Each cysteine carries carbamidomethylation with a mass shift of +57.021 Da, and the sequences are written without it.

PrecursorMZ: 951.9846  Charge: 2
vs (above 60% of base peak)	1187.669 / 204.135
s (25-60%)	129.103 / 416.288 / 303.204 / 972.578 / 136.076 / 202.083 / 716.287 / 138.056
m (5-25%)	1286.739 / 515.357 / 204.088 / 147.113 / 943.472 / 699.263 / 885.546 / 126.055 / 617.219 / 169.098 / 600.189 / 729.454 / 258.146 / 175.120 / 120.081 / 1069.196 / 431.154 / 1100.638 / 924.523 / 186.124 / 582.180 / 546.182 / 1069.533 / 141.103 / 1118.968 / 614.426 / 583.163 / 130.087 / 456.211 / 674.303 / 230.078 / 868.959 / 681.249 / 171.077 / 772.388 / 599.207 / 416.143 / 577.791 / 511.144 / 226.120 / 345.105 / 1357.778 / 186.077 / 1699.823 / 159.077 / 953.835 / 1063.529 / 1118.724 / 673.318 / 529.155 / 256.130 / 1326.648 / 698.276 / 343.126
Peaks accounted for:
* 147.113 = y_1
* 204.135 = y_2
* 303.204 = y_3
* 416.288 = y_4
* 515.357 = y_5
* 614.426 = y_6
* 729.454 = y_7
* 885.546 = y_9
* 972.578 = y_10
* 1100.638 = y_11
* 1187.669 = y_12
* 1286.739 = y_13
* 1357.778 = y_14
* 202.083 = b_2
* 431.154 = b_4
* 546.182 = b_5
* 617.219 = b_6
* 716.287 = b_7
* 1699.823 = b_17
* 129.103 = y_1-H2O
* 130.087 = y_1-NH3
* 186.124 = y_2-H2O
* 529.155 = b_5-NH3
* 599.207 = b_6-H2O
* 600.189 = b_6-NH3
* 698.276 = b_7-H2O
* 699.263 = b_7-NH3
* 943.472 = precursor-NH3^2+
* 230.078 = internal-ND
* 258.146 = internal-AVS
* 345.105 = internal-NDD
* 416.143 = internal-NDDA
Candidate: SNNDDAVSQSGVDVVLVGK
Confidence in the match: 99%
Competing matches: n/a
Chemical formula: C78H131N23O32; Theoretical neutral mass: 1901.9330 Da; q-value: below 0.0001; Measured neutral mass: 1901.955 Da

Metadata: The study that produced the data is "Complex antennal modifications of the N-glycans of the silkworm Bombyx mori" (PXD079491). The sample is from Bombyx mori. Recorded for this sample: extract: HILIC glycopeptide enrichment, trypsin in-solution digest. Cleavage enzyme: trypsin. Tandem mass spectra were obtained on Q Exactive HF by means of HCD fragmentation.